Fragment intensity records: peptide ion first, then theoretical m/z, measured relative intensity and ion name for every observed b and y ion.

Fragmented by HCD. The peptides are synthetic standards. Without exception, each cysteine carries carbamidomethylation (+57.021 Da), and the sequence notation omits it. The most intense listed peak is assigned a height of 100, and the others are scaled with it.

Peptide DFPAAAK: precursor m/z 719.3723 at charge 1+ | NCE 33
m/z 457.277: 100.00 (y5); m/z 289.187: 31.01 (y3); m/z 502.230: 24.00 (b5);
m/z 604.345: 23.00 (y6); m/z 431.193: 22.00 (b4); m/z 360.155: 21.00 (b3);
m/z 218.150: 17.00 (y2); m/z 263.103: 15.00 (b2); m/z 147.113: 12.00 (y1);
m/z 573.267: 8.00 (b6); m/z 360.224: 6.00 (y4)

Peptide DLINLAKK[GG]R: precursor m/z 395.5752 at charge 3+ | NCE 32
m/z 422.262: 100.00 (y6++); m/z 616.389: 98.00 (y4); m/z 478.804: 89.99 (y7++);
m/z 545.352: 47.00 (y3); m/z 729.473: 46.00 (y5); m/z 365.240: 41.99 (y5++);
m/z 417.257: 28.00 (y2); m/z 843.516: 25.00 (y6); m/z 229.118: 18.99 (b2);
m/z 175.119: 18.01 (y1); m/z 308.698: 17.00 (y4++); m/z 273.180: 5.00 (y3++);
m/z 535.346: 3.00 (y8++)

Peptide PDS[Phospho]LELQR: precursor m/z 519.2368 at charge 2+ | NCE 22
m/z 545.304: 100.00 (y4); m/z 416.262: 74.02 (y3); m/z 213.087: 68.02 (b2);
m/z 380.085: 54.00 (b3); m/z 940.414: 52.98 (y7); m/z 658.388: 52.00 (y5);
m/z 825.387: 50.00 (y6); m/z 622.212: 47.00 (b5); m/z 175.119: 39.99 (y1);
m/z 303.178: 38.99 (y2); m/z 863.355: 11.00 (b7); m/z 735.296: 10.00 (b6);
m/z 493.169: 4.00 (b4)

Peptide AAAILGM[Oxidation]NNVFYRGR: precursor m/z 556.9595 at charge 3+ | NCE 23
m/z 671.838: 100.00 (y11++); m/z 615.296: 93.02 (y10++); m/z 763.898: 29.00 (y13++);
m/z 214.119: 25.00 (b3); m/z 327.203: 22.00 (b4); m/z 728.380: 21.00 (y12++);
m/z 143.081: 13.00 (b2); m/z 440.287: 8.00 (b5); m/z 586.785: 5.00 (y9++);
m/z 513.267: 2.00 (y8++); m/z 799.417: 2.00 (y14++)

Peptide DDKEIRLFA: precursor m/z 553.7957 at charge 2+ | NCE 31
m/z 748.435: 100.00 (y6); m/z 619.393: 68.02 (y5); m/z 496.282: 56.01 (y8++);
m/z 438.769: 54.98 (y7++); m/z 506.309: 25.00 (y4); m/z 509.272: 17.00 (b8++);
m/z 488.199: 16.00 (b4); m/z 237.123: 14.00 (y2); m/z 876.530: 13.00 (y7);
m/z 379.196: 12.00 (b6++); m/z 231.061: 8.00 (b2); m/z 757.384: 8.00 (b6);
m/z 435.738: 7.00 (b7++); m/z 870.468: 7.00 (b7); m/z 359.156: 6.00 (b3);
m/z 601.283: 3.00 (b5)